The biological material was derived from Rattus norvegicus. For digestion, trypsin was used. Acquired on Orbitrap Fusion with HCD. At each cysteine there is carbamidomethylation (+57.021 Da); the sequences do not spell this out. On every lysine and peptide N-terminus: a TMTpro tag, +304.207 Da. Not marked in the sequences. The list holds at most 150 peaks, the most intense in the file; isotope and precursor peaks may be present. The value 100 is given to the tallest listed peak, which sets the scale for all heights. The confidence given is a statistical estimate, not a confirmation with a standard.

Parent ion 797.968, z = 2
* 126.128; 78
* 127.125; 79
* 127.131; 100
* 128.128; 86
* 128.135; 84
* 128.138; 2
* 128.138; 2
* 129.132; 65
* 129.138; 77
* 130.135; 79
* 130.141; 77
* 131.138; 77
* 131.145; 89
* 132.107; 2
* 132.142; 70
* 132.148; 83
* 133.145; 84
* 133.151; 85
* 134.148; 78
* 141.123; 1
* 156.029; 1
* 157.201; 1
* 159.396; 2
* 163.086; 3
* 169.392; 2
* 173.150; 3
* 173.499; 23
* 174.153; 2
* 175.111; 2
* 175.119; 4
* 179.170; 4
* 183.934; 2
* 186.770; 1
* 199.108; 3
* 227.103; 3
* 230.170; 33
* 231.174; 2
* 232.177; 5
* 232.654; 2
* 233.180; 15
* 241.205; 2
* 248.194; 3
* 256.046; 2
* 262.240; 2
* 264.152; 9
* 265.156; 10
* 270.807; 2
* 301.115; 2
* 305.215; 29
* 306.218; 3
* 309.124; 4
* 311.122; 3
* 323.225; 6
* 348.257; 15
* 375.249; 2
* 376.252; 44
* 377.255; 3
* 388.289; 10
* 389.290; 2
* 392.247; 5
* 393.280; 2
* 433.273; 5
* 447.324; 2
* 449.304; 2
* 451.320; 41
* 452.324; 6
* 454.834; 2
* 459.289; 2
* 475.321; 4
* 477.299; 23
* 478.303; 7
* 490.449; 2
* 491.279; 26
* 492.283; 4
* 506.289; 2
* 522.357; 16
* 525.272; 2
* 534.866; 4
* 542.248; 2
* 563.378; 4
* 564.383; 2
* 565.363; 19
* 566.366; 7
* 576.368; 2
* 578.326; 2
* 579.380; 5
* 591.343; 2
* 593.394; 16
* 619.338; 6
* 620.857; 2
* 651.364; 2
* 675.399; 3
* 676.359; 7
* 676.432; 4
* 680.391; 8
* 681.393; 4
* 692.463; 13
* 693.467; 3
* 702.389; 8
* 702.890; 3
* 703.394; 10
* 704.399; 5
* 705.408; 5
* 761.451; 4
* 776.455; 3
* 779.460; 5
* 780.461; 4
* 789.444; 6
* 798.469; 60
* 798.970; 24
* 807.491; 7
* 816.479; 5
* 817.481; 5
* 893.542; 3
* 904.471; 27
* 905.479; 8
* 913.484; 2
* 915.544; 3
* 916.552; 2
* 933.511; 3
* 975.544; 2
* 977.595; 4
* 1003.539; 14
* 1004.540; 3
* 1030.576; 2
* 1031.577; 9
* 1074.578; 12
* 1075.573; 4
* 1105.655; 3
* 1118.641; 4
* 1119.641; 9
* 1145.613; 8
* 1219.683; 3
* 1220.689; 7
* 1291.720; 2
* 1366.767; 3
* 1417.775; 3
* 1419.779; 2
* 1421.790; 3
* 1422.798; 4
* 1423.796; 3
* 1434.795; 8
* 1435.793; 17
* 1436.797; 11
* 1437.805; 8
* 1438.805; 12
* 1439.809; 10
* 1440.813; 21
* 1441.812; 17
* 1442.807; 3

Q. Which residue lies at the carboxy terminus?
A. Lysine [K].

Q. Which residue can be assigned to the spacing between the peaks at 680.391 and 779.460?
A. A difference of 99.069 is observed; it matches valine (V), residue mass 99.068.

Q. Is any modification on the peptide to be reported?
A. No, nothing to report.

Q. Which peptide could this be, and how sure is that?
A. ATPEIVDNK [high, 99%]

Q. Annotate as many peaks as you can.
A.
ion	m/z
y1	451.320
y2	565.363
y3	680.391
y4	779.460
y7	1118.641
y8	1219.683
b1	376.252
b2	477.299
b4	703.394
b5	816.479
b6	915.544
b7	1030.576
y4-H2O	761.451
b2-H2O	459.289
a1	348.257
a2	449.304
a4	675.399
tag ion	305.215
reporter	126.128
reporter	127.125
reporter	127.131
reporter	128.128
reporter	128.135
reporter	128.138
reporter	128.138
reporter	129.132
reporter	129.138
reporter	130.135
reporter	130.141
reporter	131.138
reporter	131.145
reporter	132.142
reporter	132.148
reporter	133.145
reporter	133.151
reporter	134.148
tag ion 13C	306.218
b1 13C	377.255
y1 13C	452.324
b2 13C	478.303
y2 13C	566.366
y3 13C	681.393
b4 13C	704.399
y4 13C	780.461
b5 13C	817.481
b6 13C	916.552
Another precursor seems to contribute: ADQGLDVAAK (2+, m/z 798.47): b2 491.279, y2 522.357, y3 593.394, b3 619.338, b4 676.359, y4 692.463, b5 789.444, y5 807.491, b6 904.471, y7 977.595, b7 1003.539, b8 1074.578, y8 1105.655, b9 1145.613, y9 1220.689